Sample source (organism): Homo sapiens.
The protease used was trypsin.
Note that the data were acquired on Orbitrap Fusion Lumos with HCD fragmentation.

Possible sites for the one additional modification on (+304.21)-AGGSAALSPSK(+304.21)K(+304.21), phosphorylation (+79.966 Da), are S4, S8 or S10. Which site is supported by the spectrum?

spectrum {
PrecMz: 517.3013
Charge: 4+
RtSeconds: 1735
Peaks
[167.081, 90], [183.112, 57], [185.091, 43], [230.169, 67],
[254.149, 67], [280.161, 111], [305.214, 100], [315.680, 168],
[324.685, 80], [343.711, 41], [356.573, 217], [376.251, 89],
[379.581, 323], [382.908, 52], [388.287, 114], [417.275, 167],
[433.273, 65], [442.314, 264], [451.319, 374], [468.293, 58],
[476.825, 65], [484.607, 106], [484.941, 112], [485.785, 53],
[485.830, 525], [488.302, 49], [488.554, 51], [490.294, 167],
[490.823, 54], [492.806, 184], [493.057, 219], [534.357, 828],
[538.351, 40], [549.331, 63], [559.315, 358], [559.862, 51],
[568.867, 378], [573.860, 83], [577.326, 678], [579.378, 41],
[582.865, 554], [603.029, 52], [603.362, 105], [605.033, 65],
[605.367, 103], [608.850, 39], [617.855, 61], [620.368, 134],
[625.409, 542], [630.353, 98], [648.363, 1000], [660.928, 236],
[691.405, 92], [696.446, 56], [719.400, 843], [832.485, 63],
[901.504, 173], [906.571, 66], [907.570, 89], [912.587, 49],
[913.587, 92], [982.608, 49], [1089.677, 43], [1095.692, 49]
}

Placement on S8 fits y4^3+ at 356.573, y3^2+ at 485.830 and y4^2+ at 534.357; placement on S10 does not. A fit to b4 at 577.326, b5 at 648.363 and b6 at 719.400 is obtained with S8 and not with S4. (+304.21)-AGGSAALS(+79.97)PSK(+304.21)K(+304.21), with S8 as the site.

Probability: 98%
Marked peaks:
m/z 167.081: internal PS-18
m/z 185.091: internal PS
m/z 305.214: intact tag
m/z 356.573: y4^3+
m/z 376.251: b1
m/z 433.273: b2
m/z 442.314: y2^2+
m/z 451.319: y1
m/z 476.825: y3-18^2+
m/z 485.830: y3^2+
m/z 490.294: b3
m/z 492.806: prec-98^4+
m/z 493.057: prec-98^4+ M+1
m/z 534.357: y4^2+
m/z 549.331: a4
m/z 559.315: b4-18
m/z 568.867: y5-98^2+
m/z 577.326: b4
m/z 608.850: y5-18^2+
m/z 617.855: y5^2+
m/z 620.368: a5
m/z 625.409: y6-98^2+
m/z 630.353: b5-18
m/z 648.363: b5
m/z 660.928: y7-98^2+
m/z 691.405: a6
m/z 696.446: y8-98^2+
m/z 719.400: b6
m/z 832.485: b7
m/z 901.504: b8-98